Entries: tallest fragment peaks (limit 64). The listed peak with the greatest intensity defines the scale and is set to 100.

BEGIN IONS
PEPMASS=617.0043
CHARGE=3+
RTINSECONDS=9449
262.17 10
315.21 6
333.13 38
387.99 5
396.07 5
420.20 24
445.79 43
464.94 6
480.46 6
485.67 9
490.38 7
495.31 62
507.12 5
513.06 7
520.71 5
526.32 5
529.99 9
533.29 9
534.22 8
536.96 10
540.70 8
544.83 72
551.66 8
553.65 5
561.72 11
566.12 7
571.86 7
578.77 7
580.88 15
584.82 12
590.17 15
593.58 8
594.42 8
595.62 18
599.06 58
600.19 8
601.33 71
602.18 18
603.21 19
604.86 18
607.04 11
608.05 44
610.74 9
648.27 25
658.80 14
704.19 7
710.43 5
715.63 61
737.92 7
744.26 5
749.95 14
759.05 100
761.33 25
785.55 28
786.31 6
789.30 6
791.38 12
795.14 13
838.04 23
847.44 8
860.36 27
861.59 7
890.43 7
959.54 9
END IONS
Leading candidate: [+229.1629]-AM[+15.9949]GASQVVVIDLSASR
Probability: 99%
Alternatives: none found
PTMs: a TMT 6/10/11-plex tag on the N-terminus and oxidation on M2 | Elemental formula: C75[13C]4H138N21[15N]O26S | Share of listed intensity explained: 62% | Bonds covered: 10 of 15 | Source protein: Sorbitol dehydrogenase (Sord, P27867) | Protein positions: 194-209 | Residues whose order the peaks leave open: A1-Q6
Annotated peaks: 262.17 y2; 315.21 y3-H2O; 333.13 y3; 420.20 y4; 445.79 b7(2+); 480.46 y9(2+); 495.31 b8(2+); 520.71 y10-H2O(2+); 529.99 y10(2+); 533.29 y5; 544.83 b9(2+); 584.82 y11-H2O(2+); 601.33 b10(2+); 648.27 y6; 658.80 b11(2+); 715.63 b12(2+); 749.95 b13-H2O(2+); 759.05 b13(2+); 761.33 y7; 785.55 b14-H2O(2+); 791.38 b6; 838.04 b15(2+); 860.36 y8; 890.43 b7; 959.54 y9

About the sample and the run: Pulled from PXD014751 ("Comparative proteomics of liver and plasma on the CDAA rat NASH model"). Organism: Rattus norvegicus. The sample: strain: Han Wistar (RjHan:WI); time: 12 weeks on diet; diet: CDAA and CSAA animals mixed in one TMT plex. The digest was prepared with trypsin. Data were collected with CID fragmentation on Orbitrap Fusion Lumos. Fragment masses are of low resolution, good to about 0.5 m/z.